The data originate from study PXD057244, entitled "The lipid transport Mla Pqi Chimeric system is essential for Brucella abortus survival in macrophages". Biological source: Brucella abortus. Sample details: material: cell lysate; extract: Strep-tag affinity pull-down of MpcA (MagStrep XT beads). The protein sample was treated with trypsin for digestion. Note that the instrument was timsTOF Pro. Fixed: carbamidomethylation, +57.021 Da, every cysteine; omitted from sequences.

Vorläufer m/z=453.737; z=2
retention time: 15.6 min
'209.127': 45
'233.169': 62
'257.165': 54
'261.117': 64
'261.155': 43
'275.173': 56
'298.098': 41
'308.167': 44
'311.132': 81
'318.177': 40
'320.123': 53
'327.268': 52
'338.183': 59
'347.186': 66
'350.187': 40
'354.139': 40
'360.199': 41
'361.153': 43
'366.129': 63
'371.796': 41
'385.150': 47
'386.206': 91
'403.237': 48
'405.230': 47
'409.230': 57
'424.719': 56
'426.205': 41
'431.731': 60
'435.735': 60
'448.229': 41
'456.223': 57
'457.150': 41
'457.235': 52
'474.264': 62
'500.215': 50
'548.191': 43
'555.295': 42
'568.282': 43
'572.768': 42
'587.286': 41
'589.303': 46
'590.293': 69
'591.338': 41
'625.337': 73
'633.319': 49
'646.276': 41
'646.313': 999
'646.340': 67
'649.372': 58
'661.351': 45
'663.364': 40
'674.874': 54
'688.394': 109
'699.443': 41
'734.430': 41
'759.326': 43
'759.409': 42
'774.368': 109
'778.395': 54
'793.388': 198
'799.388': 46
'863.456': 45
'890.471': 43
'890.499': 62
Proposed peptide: LFGDAQQK (prob. 0.99)
Modified residues: none; Elemental formula: C40H63N11O13; Theoretical neutral mass: 905.4607 Da; Cleavages seen: 6 of 7; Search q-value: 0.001; Neutral mass: 905.459 Da; Order taken from the database: Q7-K8
Peak assignments: 275.173 [y2], 403.237 [y3], 474.264 [y4], 589.303 [y5], 646.313 [y6], 793.388 [y7], 261.155 [b2], 318.177 [b3], 386.206 [y3-17], 457.235 [y4-17], 233.169 [a2], 320.123 [internal-FGD]